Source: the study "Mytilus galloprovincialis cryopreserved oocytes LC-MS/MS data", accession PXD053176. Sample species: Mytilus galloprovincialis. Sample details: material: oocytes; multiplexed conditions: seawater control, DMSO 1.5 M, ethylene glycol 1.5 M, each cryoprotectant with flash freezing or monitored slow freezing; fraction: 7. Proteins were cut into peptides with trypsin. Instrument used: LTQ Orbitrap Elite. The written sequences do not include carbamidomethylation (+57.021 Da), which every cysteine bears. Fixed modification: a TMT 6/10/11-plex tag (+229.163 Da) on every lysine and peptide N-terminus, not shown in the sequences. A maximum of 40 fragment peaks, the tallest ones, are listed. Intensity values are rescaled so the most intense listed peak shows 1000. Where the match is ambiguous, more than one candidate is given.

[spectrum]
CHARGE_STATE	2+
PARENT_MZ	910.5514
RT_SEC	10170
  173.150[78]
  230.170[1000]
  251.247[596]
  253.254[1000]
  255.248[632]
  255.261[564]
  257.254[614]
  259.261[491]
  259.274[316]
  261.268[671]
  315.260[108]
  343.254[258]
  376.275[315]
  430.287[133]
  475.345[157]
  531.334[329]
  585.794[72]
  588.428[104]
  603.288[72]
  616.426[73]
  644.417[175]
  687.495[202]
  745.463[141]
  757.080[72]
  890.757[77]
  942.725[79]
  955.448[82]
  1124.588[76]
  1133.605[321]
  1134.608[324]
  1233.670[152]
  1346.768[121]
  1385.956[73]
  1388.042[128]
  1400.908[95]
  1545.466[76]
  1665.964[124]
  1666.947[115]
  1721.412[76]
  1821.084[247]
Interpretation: LSTLTCLDVLVK (very strong)
Explained intensity: 35%
Bonds covered: 9 of 11
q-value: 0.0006
Observed mass: 1819.088 Da
Peak assignments:
- whole tag, 230.170
- a1, 315.260
- b1, 343.254
- y1, 376.275
- b2, 430.287
- y2, 475.345
- b3, 531.334
- y3, 588.428
- a4, 616.426
- b4, 644.417
- y4, 687.495
- b5, 745.463
- b8, 1133.605
- b8 M+1, 1134.608